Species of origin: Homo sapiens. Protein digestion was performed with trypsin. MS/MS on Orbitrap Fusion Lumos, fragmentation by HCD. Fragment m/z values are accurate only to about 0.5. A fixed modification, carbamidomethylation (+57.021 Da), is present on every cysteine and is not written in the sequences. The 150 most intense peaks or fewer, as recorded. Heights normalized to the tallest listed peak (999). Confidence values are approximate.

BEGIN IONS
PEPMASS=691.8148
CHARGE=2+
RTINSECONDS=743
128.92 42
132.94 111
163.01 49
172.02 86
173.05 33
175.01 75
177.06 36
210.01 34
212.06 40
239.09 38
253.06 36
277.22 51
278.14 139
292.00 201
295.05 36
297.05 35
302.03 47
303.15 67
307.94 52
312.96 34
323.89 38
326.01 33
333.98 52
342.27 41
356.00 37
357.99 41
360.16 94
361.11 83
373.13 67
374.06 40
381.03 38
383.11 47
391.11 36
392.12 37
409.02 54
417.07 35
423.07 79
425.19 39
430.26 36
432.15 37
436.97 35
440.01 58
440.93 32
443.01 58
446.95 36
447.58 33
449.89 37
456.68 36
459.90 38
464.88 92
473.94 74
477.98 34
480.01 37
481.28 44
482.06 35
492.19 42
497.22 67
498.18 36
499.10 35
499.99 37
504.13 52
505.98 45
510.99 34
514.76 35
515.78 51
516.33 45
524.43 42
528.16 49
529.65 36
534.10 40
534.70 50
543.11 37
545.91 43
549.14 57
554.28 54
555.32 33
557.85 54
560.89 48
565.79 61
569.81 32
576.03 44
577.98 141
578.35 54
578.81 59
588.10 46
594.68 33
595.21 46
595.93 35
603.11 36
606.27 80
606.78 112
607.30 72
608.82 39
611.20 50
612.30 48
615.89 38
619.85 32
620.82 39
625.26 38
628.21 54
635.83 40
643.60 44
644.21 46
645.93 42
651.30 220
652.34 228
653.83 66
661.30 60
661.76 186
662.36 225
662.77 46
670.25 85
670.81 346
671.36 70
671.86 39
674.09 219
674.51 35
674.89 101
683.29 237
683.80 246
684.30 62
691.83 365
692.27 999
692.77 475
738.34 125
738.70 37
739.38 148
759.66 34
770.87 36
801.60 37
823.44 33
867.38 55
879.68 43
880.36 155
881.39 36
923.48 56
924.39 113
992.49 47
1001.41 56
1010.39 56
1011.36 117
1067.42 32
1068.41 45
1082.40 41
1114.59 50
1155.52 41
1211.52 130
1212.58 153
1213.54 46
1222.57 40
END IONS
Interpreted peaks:
- 175.01: y1
- 303.15: y2
- 360.16: y3
- 497.22: y4
- 554.28: y5
- 651.30: y6
- 738.34: y7
- 923.48: y9
- 1010.39: y10
- 1067.42: y11
- 577.98: y12 2+
- 1211.52: y13
- 606.78: y13 2+
- 172.02: b1
- 373.13: b4
- 212.06: b2-NH3
- 356.00: b4-NH3
- 628.21: b7-NH3
- 432.15: a5
Interpretation: [+43.0058]-QGSGSGQSPGHGQR
Confidence in the match: probable, 90%
Next best: none found
Molecular formula: C52H83N23O22
Monoisotopic mass: 1381.6083 Da
Backbone bonds with an ion: 12 of 13
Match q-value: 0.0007
Taxon: Homo sapiens
Measured neutral mass: 1381.615 Da